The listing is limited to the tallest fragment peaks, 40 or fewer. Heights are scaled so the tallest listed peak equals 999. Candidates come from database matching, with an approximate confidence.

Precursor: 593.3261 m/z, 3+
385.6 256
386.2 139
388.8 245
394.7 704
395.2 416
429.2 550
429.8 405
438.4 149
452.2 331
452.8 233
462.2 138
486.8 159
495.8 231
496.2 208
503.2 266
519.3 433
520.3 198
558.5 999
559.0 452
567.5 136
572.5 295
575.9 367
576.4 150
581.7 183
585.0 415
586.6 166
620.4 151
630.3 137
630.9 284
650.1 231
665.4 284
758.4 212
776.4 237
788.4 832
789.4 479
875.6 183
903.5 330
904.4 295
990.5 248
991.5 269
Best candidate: [TMTpro]-VDIGSVDPATGSVTR
Confidence: strong
Elemental formula: C69[13C]7H129N19[15N]2O27 | Calculated mass: 1776.9542 Da | Mass error: +1.3 ppm | Bonds covered: 5 of 14 | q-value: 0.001 | Source protein: Uncharacterized protein (KY5_0716, A0A291Q2N8) | Residues: 441-455 | Stretches of unproven order: V1-S5, P8-A9, T10-G11, S12-R15
Explained peaks: y8 788.4; y8++ 394.7; y8 M+1 789.4; y5 or b2 519.3; y9++ 452.2; y9 903.5; b7 990.5; b5 776.4; b7++ 495.8; b5-H2O 758.4; b6 875.6; b7-H2O++ 486.8; y6 620.4; y4 462.2; y13++ or b10++ 630.3

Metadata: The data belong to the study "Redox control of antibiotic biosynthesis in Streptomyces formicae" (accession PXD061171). Organism of origin: Streptomyces formicae. Sample details: material: whole-cell biomass; medium: SFM agar; time: 5 days growth. The peptides come from proteins digested with trypsin. Note that the data were acquired on Orbitrap Eclipse with CID fragmentation. Low-resolution MS/MS; allow 0.5 m/z on fragment masses.